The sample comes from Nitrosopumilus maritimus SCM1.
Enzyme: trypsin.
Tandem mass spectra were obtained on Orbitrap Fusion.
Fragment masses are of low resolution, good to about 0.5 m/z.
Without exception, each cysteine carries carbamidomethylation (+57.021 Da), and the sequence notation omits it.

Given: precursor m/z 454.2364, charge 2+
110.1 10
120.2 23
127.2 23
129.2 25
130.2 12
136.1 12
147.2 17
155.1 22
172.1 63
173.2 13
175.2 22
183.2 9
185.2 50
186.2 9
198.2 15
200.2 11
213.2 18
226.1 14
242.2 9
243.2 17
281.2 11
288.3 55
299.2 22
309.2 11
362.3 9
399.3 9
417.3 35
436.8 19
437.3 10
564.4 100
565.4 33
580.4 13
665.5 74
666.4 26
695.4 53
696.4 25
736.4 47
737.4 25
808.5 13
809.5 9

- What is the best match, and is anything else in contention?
  GNATFELR
Match confidence: 0.99

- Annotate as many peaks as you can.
  120.2: immonium F, 155.1: b_2-NH3, 172.1: b_2, 175.2: y_1, 226.1: b_3-NH3, 243.2: b_3, 288.3: y_2, 399.3: y_3-H2O, 417.3: y_3, 564.4: y_4, 565.4: y_4 iso1, 665.5: y_5, 666.4: y_5 iso1, 736.4: y_6, 737.4: y_6 iso1

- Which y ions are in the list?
  y1, y2, y3, y4, y5 and y6.

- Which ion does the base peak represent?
  m/z 564.4 is assigned as y_4, that is, the last 4 residues (FELR), charge 1+.

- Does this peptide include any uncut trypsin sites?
  Missed sites: 0.